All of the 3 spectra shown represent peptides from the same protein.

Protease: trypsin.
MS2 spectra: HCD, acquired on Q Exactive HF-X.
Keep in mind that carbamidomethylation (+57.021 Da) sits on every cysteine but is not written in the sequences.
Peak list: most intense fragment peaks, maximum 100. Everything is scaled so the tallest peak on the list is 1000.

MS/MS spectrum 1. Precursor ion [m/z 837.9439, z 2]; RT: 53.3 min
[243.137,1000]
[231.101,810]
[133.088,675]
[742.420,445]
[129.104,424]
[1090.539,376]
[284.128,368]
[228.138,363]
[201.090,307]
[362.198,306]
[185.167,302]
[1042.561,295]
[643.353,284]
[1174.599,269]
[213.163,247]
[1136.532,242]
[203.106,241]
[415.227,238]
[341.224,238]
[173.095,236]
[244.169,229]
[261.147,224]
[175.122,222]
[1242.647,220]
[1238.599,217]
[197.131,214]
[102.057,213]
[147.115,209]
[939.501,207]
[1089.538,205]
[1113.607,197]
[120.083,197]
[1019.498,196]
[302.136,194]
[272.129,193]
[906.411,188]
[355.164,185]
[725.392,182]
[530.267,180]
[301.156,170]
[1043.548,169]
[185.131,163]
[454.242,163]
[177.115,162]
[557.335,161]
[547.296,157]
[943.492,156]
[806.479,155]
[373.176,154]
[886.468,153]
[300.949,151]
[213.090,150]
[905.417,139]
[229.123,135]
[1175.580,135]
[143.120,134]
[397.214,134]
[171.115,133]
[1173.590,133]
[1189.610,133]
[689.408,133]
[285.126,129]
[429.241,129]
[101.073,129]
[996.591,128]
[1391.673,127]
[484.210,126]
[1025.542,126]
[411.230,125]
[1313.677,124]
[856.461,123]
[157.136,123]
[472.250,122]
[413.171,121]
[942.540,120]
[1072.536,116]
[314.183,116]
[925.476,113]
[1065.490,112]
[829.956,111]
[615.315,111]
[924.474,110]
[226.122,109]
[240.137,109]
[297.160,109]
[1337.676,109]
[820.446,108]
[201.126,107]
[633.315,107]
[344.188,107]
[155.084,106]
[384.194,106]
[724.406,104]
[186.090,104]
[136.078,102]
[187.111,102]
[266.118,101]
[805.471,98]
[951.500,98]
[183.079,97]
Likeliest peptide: ANKTDLVNSVAEATEL (confidence 0.99)
What each peak is: y2-H2O 243.137 | b7 742.420 | int. EAT-H2O 284.128 | y3 362.198 | b10 1042.561 | b6 643.353 | b4 415.227 | y2 261.147 | b12 1242.647 | immonium E 102.057 | b11 1113.607 | int. EAT 302.136 | int. AEA 272.129 | b7-NH3 725.392 | b5 530.267 | int. VNS 301.156 | b9 943.492 | int. AEAT 373.176 | b4-H2O 397.214 | int. TDLV 429.241 | b10-NH3 1025.542 | b13 1313.677 | b8 856.461 | b9++ 472.250 | b3 314.183 | b9-H2O 925.476 | y6-H2O 615.315 | b3-NH3 297.160 | y6 633.315 | y3-H2O 344.188 | b7-H2O 724.406 | b2 186.090

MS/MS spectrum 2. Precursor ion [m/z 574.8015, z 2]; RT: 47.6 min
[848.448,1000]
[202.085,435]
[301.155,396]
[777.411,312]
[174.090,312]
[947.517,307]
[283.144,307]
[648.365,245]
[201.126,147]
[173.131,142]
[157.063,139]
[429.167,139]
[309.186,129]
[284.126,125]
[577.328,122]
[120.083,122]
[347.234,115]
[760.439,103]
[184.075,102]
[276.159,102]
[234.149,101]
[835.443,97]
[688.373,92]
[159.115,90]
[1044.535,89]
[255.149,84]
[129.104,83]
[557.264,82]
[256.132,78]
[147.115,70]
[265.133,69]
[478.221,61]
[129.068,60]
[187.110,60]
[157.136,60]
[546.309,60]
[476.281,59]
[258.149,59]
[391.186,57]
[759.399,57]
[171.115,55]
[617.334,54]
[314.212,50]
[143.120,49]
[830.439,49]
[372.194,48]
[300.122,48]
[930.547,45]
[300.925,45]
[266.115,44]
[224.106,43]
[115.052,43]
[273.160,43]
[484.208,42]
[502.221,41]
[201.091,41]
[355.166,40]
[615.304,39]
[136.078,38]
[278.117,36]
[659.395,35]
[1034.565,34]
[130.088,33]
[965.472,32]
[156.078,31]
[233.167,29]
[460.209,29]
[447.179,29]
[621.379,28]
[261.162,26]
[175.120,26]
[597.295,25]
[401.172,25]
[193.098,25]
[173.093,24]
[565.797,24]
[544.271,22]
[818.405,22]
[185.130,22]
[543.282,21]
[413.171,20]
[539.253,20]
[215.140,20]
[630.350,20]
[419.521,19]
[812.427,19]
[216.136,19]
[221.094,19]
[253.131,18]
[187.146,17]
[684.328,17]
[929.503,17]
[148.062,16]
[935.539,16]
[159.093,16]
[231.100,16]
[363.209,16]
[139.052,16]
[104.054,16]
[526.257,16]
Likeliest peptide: NSVAEATELSK (confidence 0.99)
What each peak is: y8 848.448 | b2 202.085 | b3 301.155 | y7 777.411 | a2 174.090 | y9 947.517 | b3-H2O 283.144 | y6 648.365 | int. LS 201.126 | int. LS-CO 173.131 | b3-NH3 284.126 | y5 577.328 | y3 347.234 | b2-H2O 184.075 | y2 234.149 | int. SV-CO 159.115 | y1-H2O 129.104 | y1 147.115 | int. SV 187.110 | y4 476.281 | int. SVA 258.149 | y7-H2O 759.399 | int. VA 171.115 | int. VA-CO 143.120 | y8-H2O 830.439 | b4 372.194 | a3 273.160 | b5-NH3 484.208 | int. AE 201.091 | b4-NH3 355.166 | y1-NH3 130.088 | int. AT 173.093 | precursor-H2O++ 565.797 | y6-H2O 630.350 | y2-H2O 216.136 | y9-H2O 929.503 | int. TE 231.100

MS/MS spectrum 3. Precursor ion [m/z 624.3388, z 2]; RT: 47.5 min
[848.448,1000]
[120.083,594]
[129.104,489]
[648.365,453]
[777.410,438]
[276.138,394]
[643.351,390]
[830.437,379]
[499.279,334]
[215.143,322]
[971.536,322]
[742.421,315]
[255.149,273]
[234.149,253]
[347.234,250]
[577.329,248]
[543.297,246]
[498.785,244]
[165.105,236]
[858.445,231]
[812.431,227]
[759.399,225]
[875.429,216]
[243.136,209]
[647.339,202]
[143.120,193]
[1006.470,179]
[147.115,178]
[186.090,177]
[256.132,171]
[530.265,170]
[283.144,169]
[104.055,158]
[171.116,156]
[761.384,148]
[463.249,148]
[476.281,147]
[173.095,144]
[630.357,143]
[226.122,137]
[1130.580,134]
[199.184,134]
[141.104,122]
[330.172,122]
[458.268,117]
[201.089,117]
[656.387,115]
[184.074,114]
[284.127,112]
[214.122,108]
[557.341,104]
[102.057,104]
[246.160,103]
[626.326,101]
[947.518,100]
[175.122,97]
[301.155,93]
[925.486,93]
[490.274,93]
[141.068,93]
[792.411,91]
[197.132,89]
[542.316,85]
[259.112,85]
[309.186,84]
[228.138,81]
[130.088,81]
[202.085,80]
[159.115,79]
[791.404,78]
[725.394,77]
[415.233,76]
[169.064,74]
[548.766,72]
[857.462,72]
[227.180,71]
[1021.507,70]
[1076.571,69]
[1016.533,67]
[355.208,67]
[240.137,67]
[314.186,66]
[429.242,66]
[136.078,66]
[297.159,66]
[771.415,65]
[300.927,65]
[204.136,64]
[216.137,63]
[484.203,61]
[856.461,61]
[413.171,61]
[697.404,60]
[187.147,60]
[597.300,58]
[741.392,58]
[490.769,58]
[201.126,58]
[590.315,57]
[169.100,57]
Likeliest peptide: VNSVAEATELSK (confidence 0.99)
What each peak is: y8 848.448 | y1-H2O 129.104 | y6 648.365 | y7 777.410 | y8-H2O 830.437 | y2 234.149 | y3 347.234 | y5 577.329 | y7-H2O 759.399 | y1 147.115 | b3-H2O 283.144 | y4 476.281 | y6-H2O 630.357 | y11-H2O 1130.580 | int. ELS 330.172 | y4-H2O 458.268 | b3-NH3 284.127 | b2 214.122 | immonium E 102.057 | y9 947.518 | b3 301.155 | y1-NH3 130.088 | y10-H2O 1016.533 | y2-H2O 216.137

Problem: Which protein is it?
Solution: HU family DNA-binding protein (hbs, A0A1D2JWY2, Brochothrix thermosphacta).

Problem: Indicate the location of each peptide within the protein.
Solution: ANKTDLVNSVAEATEL (2-17), VNSVAEATELSK (8-19), NSVAEATELSK (9-19).

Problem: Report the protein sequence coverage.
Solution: 18 of the 91 residues, or 20%.